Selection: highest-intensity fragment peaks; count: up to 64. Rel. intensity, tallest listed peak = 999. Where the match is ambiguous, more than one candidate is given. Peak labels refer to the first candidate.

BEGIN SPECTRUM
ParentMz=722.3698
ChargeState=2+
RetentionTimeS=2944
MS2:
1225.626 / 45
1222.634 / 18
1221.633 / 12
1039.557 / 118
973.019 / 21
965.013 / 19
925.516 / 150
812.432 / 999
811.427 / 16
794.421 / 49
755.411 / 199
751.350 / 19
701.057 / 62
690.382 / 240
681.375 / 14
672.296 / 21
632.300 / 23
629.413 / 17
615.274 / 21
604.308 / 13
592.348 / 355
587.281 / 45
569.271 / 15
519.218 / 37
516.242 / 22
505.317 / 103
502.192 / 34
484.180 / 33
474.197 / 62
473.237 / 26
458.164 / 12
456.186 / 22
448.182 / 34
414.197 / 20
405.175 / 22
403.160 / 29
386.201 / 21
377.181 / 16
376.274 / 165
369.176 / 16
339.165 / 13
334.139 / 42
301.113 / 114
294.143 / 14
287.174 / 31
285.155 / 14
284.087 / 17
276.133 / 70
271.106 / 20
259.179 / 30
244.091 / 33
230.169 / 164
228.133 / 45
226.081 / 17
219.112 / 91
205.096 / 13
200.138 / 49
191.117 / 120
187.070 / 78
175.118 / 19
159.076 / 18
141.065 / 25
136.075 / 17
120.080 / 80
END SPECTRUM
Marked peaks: {"y(1) +K(+229.16)": 376.274, "y(2) +E": 505.317, "y(3) +S": 592.348, "y(4) +Y": 755.411, "y(5) +G": 812.432, "y(6) +I": 925.516, "y(7) +N": 1039.557, "y(9) +GE": 1225.626, "b(2) +AF": 219.112, "b(3) +G": 276.133, "b(4) +E": 405.175, "b(5) +N": 519.218, "b(6) +I": 632.300, "y(5)-18": 794.421, "y(9)-18^2": 604.308, "b(5)-17": 502.192, "b(6)-17": 615.274, "b(7)-17": 672.296, "a(2)": 191.117, "a(4)": 377.181, "int(GE-28)": 159.076, "int(GE)": 187.070, "int(NI-28)": 200.138, "int(FG)": 205.096, "int(EN-18)": 226.081, "int(NI)": 228.133, "int(EN)": 244.091, "int(NIG)": 285.155, "int(GEN)": 301.113, "int(FGE)": 334.139, "int(GENI)": 414.197, "int(FGEN)": 448.182, "immonium F": 120.080, "immonium Y": 136.075, "intact tag": 230.169}
Assignment: AFGENIGYSEK(+229.16)
Confidence: confident, 99%
Molecular formula: C62[13C]4H99N14[15N]O21
Theoretical neutral mass: 1442.7244 Da
Precursor error: +0.4 ppm
Explained intensity: 79%
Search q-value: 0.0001
Residues the ladder does not order: A1-F2

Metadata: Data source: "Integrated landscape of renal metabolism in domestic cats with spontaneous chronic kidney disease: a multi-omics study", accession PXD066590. The sample was taken from Felis catus. Cleavage enzyme: trypsin. The data come from Orbitrap Fusion Lumos.